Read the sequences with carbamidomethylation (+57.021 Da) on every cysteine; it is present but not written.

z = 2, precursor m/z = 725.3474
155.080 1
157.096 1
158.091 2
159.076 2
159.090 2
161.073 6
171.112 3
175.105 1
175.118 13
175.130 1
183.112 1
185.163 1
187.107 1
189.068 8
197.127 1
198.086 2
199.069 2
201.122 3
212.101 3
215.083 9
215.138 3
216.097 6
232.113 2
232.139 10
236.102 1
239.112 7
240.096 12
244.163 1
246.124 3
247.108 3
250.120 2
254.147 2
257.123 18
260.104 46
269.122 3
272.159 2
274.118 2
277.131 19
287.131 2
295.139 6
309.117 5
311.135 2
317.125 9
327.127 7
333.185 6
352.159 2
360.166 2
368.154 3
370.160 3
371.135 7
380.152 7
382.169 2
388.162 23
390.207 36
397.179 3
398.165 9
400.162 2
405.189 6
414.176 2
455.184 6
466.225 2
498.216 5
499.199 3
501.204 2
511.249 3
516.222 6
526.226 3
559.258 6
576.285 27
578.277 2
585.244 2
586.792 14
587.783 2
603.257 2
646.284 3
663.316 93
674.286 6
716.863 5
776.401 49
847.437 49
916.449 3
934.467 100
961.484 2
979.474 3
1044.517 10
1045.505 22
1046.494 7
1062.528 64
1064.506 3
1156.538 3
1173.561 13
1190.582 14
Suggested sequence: AGMQQSAISWGTGR - near certain
Monoisotopic mass: 1448.6830 Da; Error: -1.9 ppm; Share of listed intensity explained: 79%; Precursor neutral mass: 1448.680 Da; Residues whose order the peaks leave open: A1-M3
Fragment ions: 158.091: y1-NH3; 159.076: internal-SA; 159.090: immonium W; 161.073: internal-GM-CO; 175.118: y1; 183.112: internal-IS-H2O; 189.068: internal-GM; 198.086: internal-QS-H2O; 201.122: internal-IS; 216.097: internal-QS; 232.139: y2; 246.124: internal-SW-CO; 254.147: internal-SAI-H2O; 257.123: internal-QQ; 260.104: b3; 269.122: internal-QSA-H2O; 272.159: internal-SAI; 274.118: internal-SW; 287.131: internal-QSA; 317.125: internal-GMQ; 333.185: y3; 360.166: a4; 371.135: b4-NH3; 388.162: b4; 390.207: y4; 516.222: b5; 559.258: y5-NH3; 576.285: y5; 585.244: b6-H2O; 586.792: y11-H2O²⁺; 603.257: b6; 646.284: y6-NH3; 663.316: y6; 674.286: b7; 776.401: y7; 847.437: y8; 916.449: y9-H2O; 934.467: y9; 1044.517: y10-H2O; 1045.505: y10-NH3; 1062.528: y10; 1173.561: y11-NH3; 1190.582: y11

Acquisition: Protease used: trypsin. Instrument = Q Exactive.